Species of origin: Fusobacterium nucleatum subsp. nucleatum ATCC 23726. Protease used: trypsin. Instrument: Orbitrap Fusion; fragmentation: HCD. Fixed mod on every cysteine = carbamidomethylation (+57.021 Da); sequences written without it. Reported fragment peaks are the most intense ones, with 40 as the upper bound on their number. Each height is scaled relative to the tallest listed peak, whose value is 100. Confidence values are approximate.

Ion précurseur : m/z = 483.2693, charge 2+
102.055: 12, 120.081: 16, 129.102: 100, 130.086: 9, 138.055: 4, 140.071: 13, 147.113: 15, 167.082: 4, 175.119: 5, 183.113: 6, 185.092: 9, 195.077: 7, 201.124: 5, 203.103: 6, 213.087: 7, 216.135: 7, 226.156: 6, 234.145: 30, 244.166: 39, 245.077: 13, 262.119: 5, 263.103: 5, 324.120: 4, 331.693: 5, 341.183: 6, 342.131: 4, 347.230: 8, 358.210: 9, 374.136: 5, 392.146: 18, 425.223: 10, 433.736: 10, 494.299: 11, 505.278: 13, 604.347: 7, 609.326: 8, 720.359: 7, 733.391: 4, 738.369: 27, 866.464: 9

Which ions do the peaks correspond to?
- 102.055: Imm-E
- 120.081: Imm-F
- 129.102: y1-H2O
- 130.086: y1-NH3
- 147.113: y1
- 216.135: y2-H2O
- 234.145: y2
- 347.230: y3
- 374.136: internal-EDF-H2O
- 392.146: internal-EDF
- 425.223: y7-NH3²⁺
- 433.736: y7²⁺
- 494.299: y4
- 609.326: y5
- 720.359: y6-H2O
- 738.369: y6
- 866.464: y7

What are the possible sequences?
{"VKEDFLSK": 0.99}
Probably co-isolated: ETEVFNPK/2 at m/z 482.24, with y2 244.166, y3 358.210, y4 505.278, y5 604.347, y6 733.391